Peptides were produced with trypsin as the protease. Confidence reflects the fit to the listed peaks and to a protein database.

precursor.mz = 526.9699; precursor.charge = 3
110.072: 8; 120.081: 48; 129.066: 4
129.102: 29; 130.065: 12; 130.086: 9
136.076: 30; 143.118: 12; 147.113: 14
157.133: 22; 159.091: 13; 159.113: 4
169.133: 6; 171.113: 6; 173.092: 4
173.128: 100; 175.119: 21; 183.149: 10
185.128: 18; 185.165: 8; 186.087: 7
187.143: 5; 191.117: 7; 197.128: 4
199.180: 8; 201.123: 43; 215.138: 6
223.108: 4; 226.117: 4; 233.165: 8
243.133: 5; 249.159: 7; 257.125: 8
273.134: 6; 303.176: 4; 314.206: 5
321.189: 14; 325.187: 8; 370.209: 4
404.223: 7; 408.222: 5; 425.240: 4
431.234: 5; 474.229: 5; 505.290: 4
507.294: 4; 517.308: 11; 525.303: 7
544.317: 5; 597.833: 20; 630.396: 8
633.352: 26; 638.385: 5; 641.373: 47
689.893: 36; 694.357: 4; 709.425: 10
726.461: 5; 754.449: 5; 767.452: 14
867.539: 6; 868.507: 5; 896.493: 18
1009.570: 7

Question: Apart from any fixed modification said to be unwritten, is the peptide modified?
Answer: Negative.

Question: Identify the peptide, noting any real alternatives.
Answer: TVLAGQIEHILTQR
Assignment confidence: 99%
Could also be: none

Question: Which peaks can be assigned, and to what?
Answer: 175.119 is y1, 303.176 is y2, 404.223 is y3, 517.308 is y4, 630.396 is y5, 767.452 is y6, 896.493 is y7, 1009.570 is y8, 505.290 is y8(2+), 597.833 is y10(2+), 633.352 is y11(2+), 689.893 is y12(2+), 201.123 is b2, 314.206 is b3, 173.128 is a2, 129.066 is int AG, 157.133 is int LA-28, 185.128 is int LA, 186.087 is int GQ, 187.143 is int LT-28, 197.128 is int LT-18, 215.138 is int LT, 243.133 is int IE, 257.125 is int AGQ, 370.209 is int LAGQ, 110.072 is immonium H

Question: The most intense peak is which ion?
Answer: Peak m/z 173.128 -> a2: the first 2 residues (TV), charge 1+, minus CO.

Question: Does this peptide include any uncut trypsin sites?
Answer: None present.

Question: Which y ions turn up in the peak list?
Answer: y1, y2, y3, y4, y5, y6, y7, y8, y10, y11 and y12.